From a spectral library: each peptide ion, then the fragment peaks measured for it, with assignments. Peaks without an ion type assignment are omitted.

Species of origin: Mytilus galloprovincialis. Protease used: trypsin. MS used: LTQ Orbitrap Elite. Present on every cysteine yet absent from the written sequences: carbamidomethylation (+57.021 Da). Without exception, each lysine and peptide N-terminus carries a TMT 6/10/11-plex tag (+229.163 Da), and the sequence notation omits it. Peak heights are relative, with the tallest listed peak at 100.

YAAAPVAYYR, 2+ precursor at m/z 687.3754
136.08; 49 "immonium Y"
175.12; 33 "y1"
230.17; 89 "cleaved tag"
268.17; 19 "APV internal"
321.16; 20 "y2-NH3"
338.18; 15 "y2"
339.20; 13 "AAPV internal"
365.24; 14 "a1"
393.23; 27 "b1"
464.27; 16 "b2"
535.31; 40 "b3"
572.29; 13 "y4"
606.35; 100 "b4"
768.41; 26 "y6"
802.46; 27 "b6"
839.44; 23 "y7"
873.50; 22 "b7"
910.48; 23 "y8"
981.52; 45 "y9"
Chance of being right: 99%